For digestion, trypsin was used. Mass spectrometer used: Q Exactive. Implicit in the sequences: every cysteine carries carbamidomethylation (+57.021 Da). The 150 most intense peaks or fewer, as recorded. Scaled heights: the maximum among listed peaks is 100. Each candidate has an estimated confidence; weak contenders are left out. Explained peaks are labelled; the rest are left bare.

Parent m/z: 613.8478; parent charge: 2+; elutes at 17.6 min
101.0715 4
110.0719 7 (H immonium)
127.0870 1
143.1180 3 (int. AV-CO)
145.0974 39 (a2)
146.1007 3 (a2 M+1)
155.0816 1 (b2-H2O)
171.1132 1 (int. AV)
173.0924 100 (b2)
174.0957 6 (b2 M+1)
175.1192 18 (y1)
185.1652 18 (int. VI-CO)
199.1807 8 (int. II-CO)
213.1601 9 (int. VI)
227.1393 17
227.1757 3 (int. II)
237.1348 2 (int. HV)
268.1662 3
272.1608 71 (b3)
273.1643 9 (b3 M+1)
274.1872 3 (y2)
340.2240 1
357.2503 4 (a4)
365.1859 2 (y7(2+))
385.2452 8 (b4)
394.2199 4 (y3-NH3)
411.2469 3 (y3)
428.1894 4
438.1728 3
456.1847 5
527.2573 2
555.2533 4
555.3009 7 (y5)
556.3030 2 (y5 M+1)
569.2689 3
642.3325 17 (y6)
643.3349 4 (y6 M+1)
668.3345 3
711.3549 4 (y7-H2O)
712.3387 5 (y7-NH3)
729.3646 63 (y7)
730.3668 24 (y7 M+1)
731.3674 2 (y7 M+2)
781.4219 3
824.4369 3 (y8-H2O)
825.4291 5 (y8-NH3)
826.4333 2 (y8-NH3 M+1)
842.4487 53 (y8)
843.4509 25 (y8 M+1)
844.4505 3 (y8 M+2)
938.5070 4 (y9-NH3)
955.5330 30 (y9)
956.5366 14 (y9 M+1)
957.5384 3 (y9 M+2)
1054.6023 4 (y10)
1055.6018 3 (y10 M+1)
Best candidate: TAVIISSGSHVR
Probability: 0.99
Calculated monoisotopic mass: 1225.6779 Da
Intensity explained: 92%
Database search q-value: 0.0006
Order not fixed by the main ion series: T1-A2, G8-S9